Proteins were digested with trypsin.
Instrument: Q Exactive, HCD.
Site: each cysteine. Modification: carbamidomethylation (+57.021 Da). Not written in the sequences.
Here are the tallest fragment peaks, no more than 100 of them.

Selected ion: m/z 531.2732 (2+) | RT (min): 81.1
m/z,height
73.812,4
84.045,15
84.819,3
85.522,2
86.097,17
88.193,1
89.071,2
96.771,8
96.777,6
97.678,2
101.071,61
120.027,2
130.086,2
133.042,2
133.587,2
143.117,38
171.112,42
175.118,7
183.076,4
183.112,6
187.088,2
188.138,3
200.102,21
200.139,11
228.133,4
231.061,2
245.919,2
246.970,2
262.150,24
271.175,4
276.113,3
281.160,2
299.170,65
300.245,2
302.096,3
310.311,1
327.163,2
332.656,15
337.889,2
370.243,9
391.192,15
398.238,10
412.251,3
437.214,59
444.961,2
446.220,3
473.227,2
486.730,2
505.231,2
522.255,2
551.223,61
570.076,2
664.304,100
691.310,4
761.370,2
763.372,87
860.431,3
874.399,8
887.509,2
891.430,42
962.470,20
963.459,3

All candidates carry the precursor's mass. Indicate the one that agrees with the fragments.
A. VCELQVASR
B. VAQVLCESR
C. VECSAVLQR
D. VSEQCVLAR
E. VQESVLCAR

The answer is VAQVLCESR, option B. The b and y ion matches total 3 for A, 14 for B, 2 for C, 2 for D and 3 for E.

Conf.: 0.99
Assigned peaks:
* 664.304 = y5
* 763.372 = y6
* 299.170 = b3
* 551.223 = y4
* 101.071 = immonium Q
* 437.214 = y7-H2O++
* 171.112 = b2
* 891.430 = y7
* 143.117 = a2
* 262.150 = y2
* 200.102 = int. AQ
* 962.470 = y8
* 86.097 = immonium L/I
* 84.045 = immonium E-H2O
* 332.656 = y5++
* 391.192 = y3
* 200.139 = int. QV-CO
* 398.238 = b4
* 370.243 = a4
* 874.399 = y7-NH3
* 175.118 = y1
* 228.133 = int. QV
* 271.175 = a3
* 276.113 = y4++
* 412.251 = int. AQVL
* 446.220 = y7++
* 133.042 = immonium C(cam)
* 281.160 = b3-H2O
* 473.227 = y8-NH3++